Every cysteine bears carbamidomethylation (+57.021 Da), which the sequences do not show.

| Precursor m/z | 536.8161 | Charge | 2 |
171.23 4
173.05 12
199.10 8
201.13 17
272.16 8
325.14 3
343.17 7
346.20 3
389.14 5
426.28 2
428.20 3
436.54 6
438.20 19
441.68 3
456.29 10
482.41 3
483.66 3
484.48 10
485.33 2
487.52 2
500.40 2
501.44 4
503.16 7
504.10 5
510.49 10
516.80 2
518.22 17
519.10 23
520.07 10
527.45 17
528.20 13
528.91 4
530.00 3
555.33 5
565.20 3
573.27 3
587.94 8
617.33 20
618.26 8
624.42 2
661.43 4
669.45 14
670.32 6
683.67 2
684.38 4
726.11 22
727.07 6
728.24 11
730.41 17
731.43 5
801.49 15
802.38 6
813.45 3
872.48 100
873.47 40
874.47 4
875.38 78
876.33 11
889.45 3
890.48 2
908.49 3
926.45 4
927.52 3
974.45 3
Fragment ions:
- 389.14: y(3) +ELK
- 518.22: y(4) +E
- 617.33: y(5) +V
- 730.41: y(6) +L
- 801.49: y(7) +A
- 872.48: y(8) +A
- 201.13: b(2) +TV
- 272.16: b(3) +A
- 343.17: b(4) +A
- 456.29: b(5) +L
- 555.33: b(6) +V
- 684.38: b(7) +E
- 813.45: b(8) +E
- 926.45: b(9) +L
- 325.14: b(4)-H2O
- 438.20: b(5)-H2O
- 908.49: b(9)-H2O
- 173.05: a(2)
- 618.26: y(5) 13C
- 731.43: y(6) 13C
- 802.38: y(7) 13C
- 873.47: y(8) 13C
Candidate: TVAALVEELK, very strong, 99%
Formula: C48H85N11O16
Precursor mass error: +0.1 ppm
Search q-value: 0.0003
Neutral mass: 1071.618 Da

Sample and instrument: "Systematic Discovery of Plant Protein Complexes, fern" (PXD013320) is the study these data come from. This sample is of Ceratopteris richardii origin. Native protein complexes of fern (Ceratopteris richardii) frond extract were separated by size exclusion chromatography to profile co-fractionating proteins. Runs are consecutive fractions of a single separation, with no treatment comparison. Proteolytic enzyme: trypsin. Instrument | Orbitrap Fusion. Expect fragment mass errors of up to 0.5 m/z.